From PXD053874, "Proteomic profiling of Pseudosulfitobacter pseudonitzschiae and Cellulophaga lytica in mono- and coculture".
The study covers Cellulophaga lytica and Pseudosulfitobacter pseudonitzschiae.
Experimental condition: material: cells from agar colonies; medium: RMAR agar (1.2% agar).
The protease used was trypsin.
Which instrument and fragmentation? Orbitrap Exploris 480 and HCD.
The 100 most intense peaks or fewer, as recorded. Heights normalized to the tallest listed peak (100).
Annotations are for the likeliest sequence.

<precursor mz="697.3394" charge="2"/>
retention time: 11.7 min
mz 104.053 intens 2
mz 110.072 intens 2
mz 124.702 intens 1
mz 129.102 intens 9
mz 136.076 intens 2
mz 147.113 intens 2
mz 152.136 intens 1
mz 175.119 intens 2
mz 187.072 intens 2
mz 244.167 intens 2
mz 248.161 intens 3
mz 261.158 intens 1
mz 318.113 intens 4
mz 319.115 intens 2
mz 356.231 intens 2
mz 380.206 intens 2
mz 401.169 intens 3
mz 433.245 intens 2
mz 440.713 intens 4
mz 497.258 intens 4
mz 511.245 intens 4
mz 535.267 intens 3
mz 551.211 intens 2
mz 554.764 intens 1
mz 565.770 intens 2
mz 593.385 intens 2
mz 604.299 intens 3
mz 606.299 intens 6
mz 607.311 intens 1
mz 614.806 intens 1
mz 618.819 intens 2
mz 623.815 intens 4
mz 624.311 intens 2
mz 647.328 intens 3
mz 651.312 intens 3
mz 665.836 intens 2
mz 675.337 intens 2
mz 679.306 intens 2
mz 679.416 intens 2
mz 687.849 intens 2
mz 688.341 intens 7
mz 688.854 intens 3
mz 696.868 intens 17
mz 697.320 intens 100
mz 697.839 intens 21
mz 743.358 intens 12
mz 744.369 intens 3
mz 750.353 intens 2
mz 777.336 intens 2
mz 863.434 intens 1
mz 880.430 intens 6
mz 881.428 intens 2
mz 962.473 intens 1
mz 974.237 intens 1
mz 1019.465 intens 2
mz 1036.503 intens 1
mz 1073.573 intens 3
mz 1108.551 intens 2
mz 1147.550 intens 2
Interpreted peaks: y(1) = 175.119; y(5) = 535.267; y(6) = 606.299; y(7) = 743.358; y(8) = 880.430; y(8)^2+ = 440.713; y(9)^2+ = 497.258; y(10) = 1108.551; y(10)^2+ = 554.764; y(11)^2+ = 604.299; b(2) = 187.072; b(4) = 401.169; b(6) = 651.312; p-H2O^2+ = 688.341; immonium M = 104.053; immonium H = 110.072; y(8) M+1 = 881.428
Candidate: GEVDIHHAGTAMR 99%
Modifications: none
Elemental formula: C57H92N20O19S
Theoretical neutral mass: 1392.6568 Da
Mass error: +5.3 ppm
Intensity explained: 22%
Cleavages seen: 8 of 12
Taxon: Cellulophaga lytica
Observed mass: 1392.664 Da
Order not fixed by the main ion series: G1-E2, G9-M12